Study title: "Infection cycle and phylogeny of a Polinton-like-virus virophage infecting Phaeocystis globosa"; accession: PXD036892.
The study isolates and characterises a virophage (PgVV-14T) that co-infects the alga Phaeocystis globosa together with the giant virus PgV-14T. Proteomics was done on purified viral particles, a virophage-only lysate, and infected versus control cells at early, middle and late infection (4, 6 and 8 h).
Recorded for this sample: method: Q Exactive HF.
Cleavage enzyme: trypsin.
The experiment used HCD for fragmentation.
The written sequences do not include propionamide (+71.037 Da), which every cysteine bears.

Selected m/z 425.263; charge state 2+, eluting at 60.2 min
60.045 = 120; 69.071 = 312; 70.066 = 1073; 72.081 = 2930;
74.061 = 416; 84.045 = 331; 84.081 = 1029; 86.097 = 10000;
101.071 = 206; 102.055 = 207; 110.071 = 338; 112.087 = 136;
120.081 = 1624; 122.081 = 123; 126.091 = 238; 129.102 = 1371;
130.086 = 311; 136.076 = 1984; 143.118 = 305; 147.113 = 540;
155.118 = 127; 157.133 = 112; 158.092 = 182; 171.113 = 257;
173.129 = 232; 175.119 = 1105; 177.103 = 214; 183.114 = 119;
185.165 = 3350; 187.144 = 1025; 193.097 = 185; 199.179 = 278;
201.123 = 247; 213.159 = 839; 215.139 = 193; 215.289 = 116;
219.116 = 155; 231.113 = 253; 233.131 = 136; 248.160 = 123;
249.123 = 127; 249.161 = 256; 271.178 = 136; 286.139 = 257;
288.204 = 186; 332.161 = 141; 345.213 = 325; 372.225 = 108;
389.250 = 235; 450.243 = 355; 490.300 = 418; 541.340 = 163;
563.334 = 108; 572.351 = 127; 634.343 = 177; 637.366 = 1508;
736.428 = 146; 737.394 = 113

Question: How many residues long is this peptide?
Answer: Its length is 7 residues.

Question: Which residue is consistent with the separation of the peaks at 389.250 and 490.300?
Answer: The separation is 101.050, consistent with threonine (T) at residue mass 101.048.

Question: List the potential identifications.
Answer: IVFTTIR (prob. 0.99)

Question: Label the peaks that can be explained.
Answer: 72.081 imm. V, 74.061 imm. T, 86.097 imm. L/I, 112.087 imm. R-NH3, 120.081 imm. F, 158.092 y1-NH3, 175.119 y1, 185.165 a2, 187.144 int TI-CO, 213.159 b2, 215.139 int TI, 231.113 int FT-H2O, 249.123 int FT, 271.178 y2-NH3, 288.204 y2, 372.225 y3-NH3, 389.250 y3, 490.300 y4, 637.366 y5, 736.428 y6

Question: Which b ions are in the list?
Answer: b2.

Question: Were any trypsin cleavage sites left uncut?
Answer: Count: 0.

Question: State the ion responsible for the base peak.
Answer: The peak at m/z 86.097 comes from imm. L/I, that is, the immonium ion of leucine or isoleucine.

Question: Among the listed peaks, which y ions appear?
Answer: y1, y2, y3, y4, y5 and y6.